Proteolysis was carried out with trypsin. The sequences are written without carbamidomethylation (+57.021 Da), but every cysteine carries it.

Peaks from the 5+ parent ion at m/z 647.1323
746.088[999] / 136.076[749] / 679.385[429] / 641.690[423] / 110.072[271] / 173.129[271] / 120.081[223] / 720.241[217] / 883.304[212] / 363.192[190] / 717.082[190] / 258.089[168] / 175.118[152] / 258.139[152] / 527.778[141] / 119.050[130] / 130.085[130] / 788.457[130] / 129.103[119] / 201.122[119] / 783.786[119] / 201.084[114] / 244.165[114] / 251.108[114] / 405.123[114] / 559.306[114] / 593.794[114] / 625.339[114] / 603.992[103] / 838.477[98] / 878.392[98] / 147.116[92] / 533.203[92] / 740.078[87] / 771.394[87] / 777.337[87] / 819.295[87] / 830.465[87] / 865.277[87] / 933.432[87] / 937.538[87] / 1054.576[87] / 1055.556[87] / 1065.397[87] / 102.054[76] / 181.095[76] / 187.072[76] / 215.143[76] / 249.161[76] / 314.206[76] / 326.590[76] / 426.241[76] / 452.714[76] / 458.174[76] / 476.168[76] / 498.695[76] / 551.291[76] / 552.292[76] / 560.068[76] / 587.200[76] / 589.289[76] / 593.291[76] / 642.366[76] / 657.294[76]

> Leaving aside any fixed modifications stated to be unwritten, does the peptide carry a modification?
Yes. Mods: oxidation on M1.

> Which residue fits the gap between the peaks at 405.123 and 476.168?
Gap: 71.045 | Match: alanine (A) | Residue mass: 71.037

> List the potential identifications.
#1 M(+15.99)PCAEDYLSLILNRLCVLHEKTPVSEK	99%

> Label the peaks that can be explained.
363.192 y3, 559.306 y5, 788.457 y7, 527.778 y9++, 603.992 y15+++, 641.690 y16+++, 679.385 y17+++, 717.082 y18+++, 746.088 y19+++, 783.786 y20+++, 405.123 b3, 476.168 b4, 720.241 b6, 883.304 b7, 129.103 y1-H2O, 130.085 y1-NH3, 625.339 y11-NH3++, 587.200 b5-H2O, 865.277 b7-H2O, 1065.397 b9-H2O, 173.129 internal LS-CO, 201.122 internal LS, 458.174 internal PCAE, 102.054 Imm-E, 110.072 Imm-H, 136.076 Imm-Y

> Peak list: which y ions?
y3, y5, y7, y9, y15, y16, y17, y18, y19 and y20.